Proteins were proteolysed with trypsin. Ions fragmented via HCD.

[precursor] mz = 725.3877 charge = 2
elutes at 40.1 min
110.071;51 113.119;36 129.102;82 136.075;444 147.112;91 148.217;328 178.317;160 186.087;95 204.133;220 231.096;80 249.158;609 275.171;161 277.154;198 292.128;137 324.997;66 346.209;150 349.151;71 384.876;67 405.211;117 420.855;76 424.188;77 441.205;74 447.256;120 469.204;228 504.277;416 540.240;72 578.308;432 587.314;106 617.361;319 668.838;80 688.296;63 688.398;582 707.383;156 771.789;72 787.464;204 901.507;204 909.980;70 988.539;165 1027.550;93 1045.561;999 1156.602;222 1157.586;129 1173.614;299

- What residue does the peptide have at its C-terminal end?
  The residue is lysine (K).

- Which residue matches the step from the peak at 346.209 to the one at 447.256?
  For a gap of 101.047, the match is threonine (T), with residue mass 101.048.

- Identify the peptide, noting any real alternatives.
  LYQGSNVALGTAAGK, 0.99

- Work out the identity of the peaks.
  1045.56 -> y12; 249.16 -> a2; 688.40 -> y8; 136.08 -> imm. Y; 578.31 -> y13-H2O 2+; 504.28 -> y6; 617.36 -> y7; 1173.61 -> y13; 1156.60 -> y13-NH3; 204.13 -> y2; 901.51 -> y10; 787.46 -> y9; 277.15 -> b2; 988.54 -> y11; 275.17 -> y3; 346.21 -> y4; 292.13 -> internal YQ; 1157.59 -> b12-H2O; 447.26 -> y5; 405.21 -> b3; 587.31 -> y13 2+; 186.09 -> internal QG; 1027.55 -> y12-H2O; 147.11 -> y1; 129.10 -> y1-H2O; 668.84 -> y14 2+; 349.15 -> internal YQG

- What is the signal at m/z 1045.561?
  m/z 1045.561 is labelled y12, which refers to the last 12 residues (GSNVALGTAAGK), charge 1+.